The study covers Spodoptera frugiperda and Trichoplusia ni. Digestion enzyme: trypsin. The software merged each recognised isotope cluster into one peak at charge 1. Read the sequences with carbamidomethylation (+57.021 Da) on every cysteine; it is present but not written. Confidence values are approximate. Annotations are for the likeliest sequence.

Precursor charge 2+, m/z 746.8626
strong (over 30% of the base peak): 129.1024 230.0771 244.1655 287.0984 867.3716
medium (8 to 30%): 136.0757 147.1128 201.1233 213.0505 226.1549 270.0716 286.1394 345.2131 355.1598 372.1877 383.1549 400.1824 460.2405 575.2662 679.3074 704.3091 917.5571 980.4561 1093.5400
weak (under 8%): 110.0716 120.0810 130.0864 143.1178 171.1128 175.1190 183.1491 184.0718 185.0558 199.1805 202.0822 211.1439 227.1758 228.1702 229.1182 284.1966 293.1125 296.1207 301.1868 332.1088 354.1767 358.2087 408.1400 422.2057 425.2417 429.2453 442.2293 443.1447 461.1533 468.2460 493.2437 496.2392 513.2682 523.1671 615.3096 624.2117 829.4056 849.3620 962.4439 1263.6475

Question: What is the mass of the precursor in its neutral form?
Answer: Applying (m/z − 1.00728) × 2 yields 1491.711 Da.

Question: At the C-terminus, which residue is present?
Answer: Residue: lysine (K).

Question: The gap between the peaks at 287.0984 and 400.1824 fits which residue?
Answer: A residue mass of 113.0841, that of leucine or isoleucine (L/I), matches the observed gap of 113.0840.

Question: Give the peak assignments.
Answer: 147.1128 (y(1)) | 244.1655 (y(2)) | 345.2131 (y(3)) | 460.2405 (y(4)) | 575.2662 (y(5)) | 704.3091 (y(6)) | 867.3716 (y(7)) | 980.4561 (y(8)) | 1093.5400 (y(9)) | 1263.6475 (y(11)) | 230.0771 (b(2)) | 287.0984 (b(3)) | 400.1824 (b(4)) | 513.2682 (b(5)) | 129.1024 (y(1)-18) | 130.0864 (y(1)-17) | 226.1549 (y(2)-18) | 442.2293 (y(4)-18) | 849.3620 (y(7)-18) | 962.4439 (y(8)-18) | 213.0505 (b(2)-17) | 270.0716 (b(3)-17) | 383.1549 (b(4)-17) | 496.2392 (b(5)-17) | 202.0822 (a(2)) | 372.1877 (a(4)) | 143.1178 (int. GL-28) | 171.1128 (int. GL) | 199.1805 (int. LL-28) | 227.1758 (int. LL) | 284.1966 (int. GLL) | 286.1394 (int. DGL) | 293.1125 (int. YE) | 332.1088 (int. DDT) | 408.1400 (int. YED) | 461.1533 (int. EDDT) | 523.1671 (int. YEDD) | 136.0757 (imm. Y)

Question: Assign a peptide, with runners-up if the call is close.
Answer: NDGLLIYEDDTPK
Confidence: 99%

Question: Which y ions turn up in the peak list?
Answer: y1, y2, y3, y4, y5, y6, y7, y8, y9 and y11.

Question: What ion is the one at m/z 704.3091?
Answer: m/z 704.3091 is due to y(6), that is, the last 6 residues (EDDTPK), charge 1+.